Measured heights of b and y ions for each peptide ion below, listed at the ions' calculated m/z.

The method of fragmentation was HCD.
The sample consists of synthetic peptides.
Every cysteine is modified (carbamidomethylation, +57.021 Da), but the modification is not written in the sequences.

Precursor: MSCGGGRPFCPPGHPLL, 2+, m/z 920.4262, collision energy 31
749.810: 100 [b(14)++], 1498.614: 87 [b(14)],
342.239: 52 [y(3)], 854.879: 44 [b(16)++],
1361.555: 42 [b(13)], 1110.428: 40 [b(10)],
730.425: 28 [y(7)], 798.337: 20 [b(15)++],
706.276: 12 [b(7)], 950.397: 9 [b(9)],
1207.481: 8 [b(11)], 604.244: 8 [b(11)++],
245.186: 7 [y(2)], 633.372: 6 [y(6)],
681.281: 6 [b(13)++], 890.455: 5 [y(8)]

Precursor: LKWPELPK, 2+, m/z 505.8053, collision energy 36
244.166: 100 [y(2)], 583.345: 88 [y(5)],
769.424: 75 [y(6)], 242.186: 34 [b(2)],
357.250: 31 [y(3)], 428.266: 30 [b(3)],
147.113: 16 [y(1)], 486.292: 7 [y(4)],
449.263: 7 [y(7)++], 654.361: 6 [b(5)],
897.519: 4 [y(7)], 767.445: 3 [b(6)],
292.176: 1 [y(5)++]

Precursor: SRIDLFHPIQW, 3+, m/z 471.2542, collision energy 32
732.404: 100 [b(6)], 869.463: 93 [b(7)],
435.235: 87 [b(7)++], 205.097: 35 [y(1)],
472.251: 30 [b(4)], 483.761: 28 [b(8)++],
540.303: 21 [b(9)++], 585.336: 19 [b(5)],
604.333: 12 [b(10)++], 244.140: 4 [b(2)]

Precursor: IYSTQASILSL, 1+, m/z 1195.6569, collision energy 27
864.446: 100 [b(8)], 664.330: 84 [b(6)],
977.530: 53 [b(9)], 751.362: 42 [b(7)]

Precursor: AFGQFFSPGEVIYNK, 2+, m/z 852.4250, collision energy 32
919.488: 100 [y(8)], 1006.520: 78 [y(9)],
219.113: 55 [b(2)], 1153.589: 54 [y(10)],
1300.657: 43 [y(11)], 424.219: 41 [y(3)],
537.303: 35 [y(4)], 261.156: 26 [y(2)],
404.193: 26 [b(4)], 822.436: 23 [y(7)],
147.113: 23 [y(1)], 698.330: 17 [b(6)],
276.134: 16 [b(3)], 551.261: 16 [b(5)]

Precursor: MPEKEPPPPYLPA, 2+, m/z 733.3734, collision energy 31
187.108: 100 [y(2)], 1279.639: 21 [b(11)],
453.723: 19 [b(8)++], 502.250: 15 [b(9)++],
583.781: 10 [b(10)++], 1166.555: 9 [b(10)],
300.192: 8 [y(3)], 640.323: 5 [b(11)++],
405.197: 5 [b(7)++], 809.386: 4 [b(7)],
615.281: 4 [b(5)], 712.333: 3 [b(6)],
657.361: 3 [y(6)], 851.466: 3 [y(8)],
906.439: 2 [b(8)], 229.101: 2 [b(2)],
486.238: 2 [b(4)], 754.413: 1 [y(7)],
560.308: 1 [y(5)], 667.853: 1 [y(12)++],
1237.646: 1 [y(11)], 1334.699: 1 [y(12)],
688.850: 1 [b(12)++], 1003.492: 1 [b(9)],
1108.604: 1 [y(10)]

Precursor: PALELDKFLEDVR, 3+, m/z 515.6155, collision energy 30
274.187: 100 [y(2)], 724.393: 61 [y(12)++],
688.875: 53 [y(11)++], 169.097: 44 [b(2)],
631.341: 41 [y(5)], 632.333: 35 [y(10)++],
778.409: 34 [y(6)], 518.257: 30 [y(4)],
639.335: 16 [b(6)], 411.224: 16 [b(4)],
636.330: 15 [b(11)++], 567.811: 15 [y(9)++],
282.181: 14 [b(3)], 524.308: 9 [b(5)],
175.119: 8 [y(1)], 389.214: 7 [y(3)],
767.430: 7 [b(7)], 457.753: 6 [b(8)++],
453.756: 6 [y(7)++], 1021.531: 6 [y(8)],
906.504: 6 [y(7)], 511.269: 4 [y(8)++],
1134.615: 4 [y(9)], 389.708: 4 [y(6)++],
514.295: 3 [b(9)++], 914.498: 3 [b(8)]

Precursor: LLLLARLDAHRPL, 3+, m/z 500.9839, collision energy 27
637.888: 100 [y(11)++], 581.346: 27 [y(10)++],
694.430: 20 [y(12)++], 227.175: 16 [b(2)],
524.804: 9 [y(9)++], 340.259: 3 [b(3)],
297.180: 2 [y(5)++], 593.352: 2 [y(5)],
132.102: 1 [y(1)], 908.593: 1 [b(8)],
489.286: 1 [y(8)++], 261.661: 1 [y(4)++],
522.315: 1 [y(4)], 229.155: 1 [y(2)],
385.256: 1 [y(3)], 821.463: 1 [y(7)],
708.379: 1 [y(6)], 453.344: 1 [b(4)],
685.425: 1 [b(12)++]

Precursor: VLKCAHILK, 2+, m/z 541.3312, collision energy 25
435.255: 100 [y(7)++], 491.797: 56 [y(8)++],
869.503: 50 [y(7)], 741.408: 46 [y(6)],
213.160: 22 [b(2)], 147.113: 20 [y(1)],
260.197: 19 [y(2)], 935.549: 16 [b(8)],
822.465: 15 [b(7)], 468.278: 15 [b(8)++],
581.377: 11 [y(5)], 411.736: 9 [b(7)++],
709.381: 8 [b(6)], 373.281: 7 [y(3)],
510.340: 7 [y(4)], 501.285: 5 [b(4)],
982.587: 4 [y(8)], 572.323: 4 [b(5)],
355.194: 3 [b(6)++], 341.255: 3 [b(3)],
251.146: 1 [b(4)++], 371.207: 1 [y(6)++]

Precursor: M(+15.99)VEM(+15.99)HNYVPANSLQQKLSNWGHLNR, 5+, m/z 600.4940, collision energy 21
655.013: 100 [y(17)+++], 469.181: 18 [b(7)++],
518.715: 15 [b(8)++], 937.354: 4 [b(7)],
688.036: 3 [y(18)+++], 1036.423: 3 [b(8)],
622.662: 2 [y(16)+++], 598.983: 2 [y(15)+++],
247.111: 2 [b(2)], 387.649: 1 [b(6)++],
740.892: 1 [y(12)++], 539.305: 1 [y(4)],
676.863: 1 [y(11)++], 897.972: 1 [y(15)++],
840.950: 1 [y(14)++], 703.297: 1 [b(12)++],
982.016: 1 [y(17)++], 612.833: 1 [y(10)++],
548.786: 1 [y(9)++], 742.391: 1 [y(19)+++],
560.969: 1 [y(14)+++], 494.264: 1 [y(12)+++],
330.628: 1 [b(5)++], 270.156: 1 [y(4)++],
391.706: 1 [y(6)++]

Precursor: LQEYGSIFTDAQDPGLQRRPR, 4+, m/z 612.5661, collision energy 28
490.299: 100 [y(8)++], 755.398: 40 [y(13)++],
828.932: 30 [y(14)++], 704.874: 29 [y(12)++],
647.360: 25 [y(11)++], 242.150: 18 [b(2)],
611.842: 14 [y(10)++], 327.202: 14 [y(8)+++],
736.038: 9 [y(19)+++], 552.957: 8 [y(14)+++],
957.501: 7 [y(17)++], 693.024: 6 [y(18)+++],
791.393: 6 [b(7)], 547.812: 6 [y(9)++],
678.309: 6 [b(6)], 371.193: 5 [b(3)],
503.934: 5 [y(13)+++], 885.474: 5 [y(15)++],
638.670: 4 [y(17)+++], 431.909: 3 [y(11)+++],
590.652: 2 [y(15)+++], 470.252: 2 [y(12)+++],
928.990: 2 [y(16)++], 938.462: 2 [b(8)],
534.256: 2 [b(4)], 591.277: 1 [b(5)],
272.172: 1 [y(2)], 778.724: 1 [y(20)+++],
175.119: 1 [y(1)], 758.382: 1 [b(20)+++],
619.662: 1 [y(16)+++], 1039.032: 1 [y(18)++],
408.230: 1 [y(10)+++], 292.691: 1 [y(4)++]

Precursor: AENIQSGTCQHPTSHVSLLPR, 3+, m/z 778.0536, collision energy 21
888.944: 100 [y(16)++], 952.973: 90 [y(17)++],
845.428: 41 [y(15)++], 315.130: 35 [b(3)],
428.214: 34 [b(4)], 1009.515: 19 [y(18)++],
556.273: 17 [b(5)], 1066.537: 12 [y(19)++],
816.917: 10 [y(14)++], 201.087: 10 [b(2)],
643.305: 10 [b(6)], 553.819: 8 [y(10)++],
874.394: 4 [b(16)++], 700.326: 3 [b(7)],
272.172: 3 [y(2)]

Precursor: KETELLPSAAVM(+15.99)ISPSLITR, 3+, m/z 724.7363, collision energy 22
773.452: 100 [y(7)], 686.420: 85 [y(6)],
729.903: 70 [y(14)++], 643.837: 64 [b(12)++],
886.536: 62 [y(8)], 714.403: 59 [b(6)],
1033.571: 41 [y(9)], 1040.562: 40 [b(10)],
570.319: 36 [b(11)++], 743.895: 33 [b(14)++],
700.379: 33 [b(13)++], 517.289: 21 [y(9)++],
520.785: 20 [b(10)++], 1139.631: 19 [b(11)],
566.823: 18 [y(10)++], 343.713: 14 [y(6)++],
175.119: 13 [y(1)], 276.167: 13 [y(2)],
258.145: 9 [b(2)]